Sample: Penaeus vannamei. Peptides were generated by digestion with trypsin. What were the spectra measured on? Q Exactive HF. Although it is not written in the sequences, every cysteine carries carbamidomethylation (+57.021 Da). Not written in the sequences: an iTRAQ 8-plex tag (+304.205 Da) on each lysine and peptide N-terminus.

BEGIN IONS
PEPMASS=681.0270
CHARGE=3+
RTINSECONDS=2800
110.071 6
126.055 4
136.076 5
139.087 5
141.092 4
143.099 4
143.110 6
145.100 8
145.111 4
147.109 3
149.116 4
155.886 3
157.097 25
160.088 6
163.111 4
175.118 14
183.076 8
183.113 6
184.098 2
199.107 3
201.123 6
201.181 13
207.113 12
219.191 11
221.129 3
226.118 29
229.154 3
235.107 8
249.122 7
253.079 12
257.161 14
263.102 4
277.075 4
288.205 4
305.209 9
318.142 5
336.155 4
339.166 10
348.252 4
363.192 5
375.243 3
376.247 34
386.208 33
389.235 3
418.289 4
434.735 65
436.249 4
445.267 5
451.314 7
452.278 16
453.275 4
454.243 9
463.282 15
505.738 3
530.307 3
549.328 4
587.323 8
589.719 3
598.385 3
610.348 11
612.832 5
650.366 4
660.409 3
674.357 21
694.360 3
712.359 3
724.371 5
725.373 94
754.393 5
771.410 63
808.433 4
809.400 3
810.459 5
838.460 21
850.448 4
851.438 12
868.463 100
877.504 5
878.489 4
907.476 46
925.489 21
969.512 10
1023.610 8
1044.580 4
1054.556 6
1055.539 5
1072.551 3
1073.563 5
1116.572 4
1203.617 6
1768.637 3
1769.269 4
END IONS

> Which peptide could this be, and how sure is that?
{"ASFDISFTPPSGQNIR": "99%"}

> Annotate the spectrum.
175.118 -> y1; 183.113 -> int. IS-H2O; 199.107 -> int. TP; 201.123 -> int. IS; 207.113 -> int. SF-CO; 221.129 -> int. FT-CO; 235.107 -> int. SF; 249.122 -> int. FT; 263.102 -> int. FD; 288.205 -> y2; 318.142 -> int. SFT-H2O; 336.155 -> int. SFT; 339.166 -> int. PPSG; 348.252 -> a1; 376.247 -> b1; 386.208 -> y7 2+; 434.735 -> y8 2+; 445.267 -> b2-H2O; 463.282 -> b2; 530.307 -> y4; 587.323 -> y5; 610.348 -> b3; 674.357 -> y6; 725.373 -> b4; 754.393 -> y7-NH3; 771.410 -> y7; 810.459 -> a5; 838.460 -> b5; 850.448 -> y8-H2O; 851.438 -> y8-NH3; 868.463 -> y8; 907.476 -> b6-H2O; 925.489 -> b6; 969.512 -> y9; 1054.556 -> b7-H2O; 1072.551 -> b7; 1116.572 -> y10; 1203.617 -> y11